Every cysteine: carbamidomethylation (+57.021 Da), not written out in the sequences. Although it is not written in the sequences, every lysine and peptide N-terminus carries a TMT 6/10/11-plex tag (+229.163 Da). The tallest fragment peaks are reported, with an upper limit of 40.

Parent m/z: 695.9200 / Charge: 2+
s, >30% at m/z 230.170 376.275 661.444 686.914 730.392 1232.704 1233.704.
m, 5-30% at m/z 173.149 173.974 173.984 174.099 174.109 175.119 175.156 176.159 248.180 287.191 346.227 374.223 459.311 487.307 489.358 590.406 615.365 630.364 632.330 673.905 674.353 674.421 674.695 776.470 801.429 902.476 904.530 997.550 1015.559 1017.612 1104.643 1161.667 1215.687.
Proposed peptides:
1) GSLQDATIK: 99%
Mods: only the fixed ones
Chemical formula: C55[13C]8H109N13[15N]2O19
Error: +1.5 ppm
Explained intensity: 73%
Backbone bonds with an ion: 8 of 8
Organism: Oceanidesulfovibrio marinus
Peak identities:
- 376.275: y1
- 489.358: y2
- 590.406: y3
- 661.444: y4
- 776.470: y5
- 904.530: y6
- 1017.612: y7
- 1104.643: y8
- 287.191: b1
- 374.223: b2
- 487.307: b3
- 615.365: b4
- 730.392: b5
- 801.429: b6
- 902.476: b7
- 1015.559: b8
- 997.550: b8-H2O
- 346.227: a2
- 459.311: a3
- 686.914: precursor-H2O++
- 230.170: whole tag

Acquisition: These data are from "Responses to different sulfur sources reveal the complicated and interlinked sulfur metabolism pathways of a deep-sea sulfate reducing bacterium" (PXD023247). Sample species: Oceanidesulfovibrio marinus. The sample: run type: fraction series; strain: CS1; material: cells. Digestion was done with trypsin. Fragmentation: HCD; instrument: Q Exactive Plus.